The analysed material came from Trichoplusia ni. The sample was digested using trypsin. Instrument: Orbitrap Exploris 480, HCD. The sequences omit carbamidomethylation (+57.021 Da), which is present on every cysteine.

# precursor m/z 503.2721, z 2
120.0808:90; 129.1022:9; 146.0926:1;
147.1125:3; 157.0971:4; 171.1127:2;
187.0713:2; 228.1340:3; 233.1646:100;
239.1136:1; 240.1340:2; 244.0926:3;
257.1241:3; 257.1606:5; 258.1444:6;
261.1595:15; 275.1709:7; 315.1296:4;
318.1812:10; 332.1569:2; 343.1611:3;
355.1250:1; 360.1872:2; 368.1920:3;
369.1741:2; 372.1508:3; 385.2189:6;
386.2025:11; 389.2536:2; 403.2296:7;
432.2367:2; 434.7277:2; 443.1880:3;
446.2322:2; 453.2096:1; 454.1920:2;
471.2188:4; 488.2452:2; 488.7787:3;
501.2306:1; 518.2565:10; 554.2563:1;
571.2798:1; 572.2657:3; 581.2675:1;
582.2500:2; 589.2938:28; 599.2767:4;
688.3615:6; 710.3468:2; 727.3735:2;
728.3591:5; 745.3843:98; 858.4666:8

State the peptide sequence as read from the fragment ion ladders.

Since the precursor at m/z 503.2721 has charge 2+, its neutral mass is 1004.530 Da.

y ladder (C-terminus first), start = water + proton (19.018):
y1 147.1125: +128.0947 = K
y2 275.1709: +128.0584 = Q
y3 403.2296: +128.0587 = Q
y4 518.2565: +115.0269 = D
y5 589.2938: +71.0373 = A
y6 688.3615: +99.0677 = V
y7 745.3843: +57.0228 = G
y8 858.4666: +113.0823 = L/I
Subtracting the last y ion from MH+: 147.07 = F

The b series is read from the N-terminus and starts from a proton (1.007):
b2 261.1595: +260.1522 = maybe F + L/I; order not shown
b3 318.1812: +57.0217 = G

The matched sequence, FIGVADQQK, has a theoretical mass of 1004.529 Da. The masses do not tell L from I, so that choice is not read from the ladders.

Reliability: 0.99
Annotated peaks: 120.0808 [F immonium], 129.1022 [y(1)-H2O], 147.1125 [y(1)], 157.0971 [int GV], 171.1127 [int IG], 187.0713 [int AD], 228.1340 [int GVA], 233.1646 [a(2)], 244.0926 [int DQ], 257.1241 [int QQ], 257.1606 [y(2)-H2O], 258.1444 [y(2)-NH3], 261.1595 [b(2)], 275.1709 [y(2)], 315.1296 [int ADQ], 318.1812 [b(3)], 343.1611 [int GVAD], 372.1508 [int DQQ], 385.2189 [y(3)-H2O], 386.2025 [y(3)-NH3], 403.2296 [y(3)], 443.1880 [int ADQQ], 501.2306 [y(4)-NH3], 518.2565 [y(4)], 571.2798 [y(5)-H2O], 572.2657 [y(5)-NH3], 589.2938 [y(5)], 688.3615 [y(6)], 727.3735 [y(7)-H2O], 728.3591 [y(7)-NH3], 745.3843 [y(7)], 858.4666 [y(8)]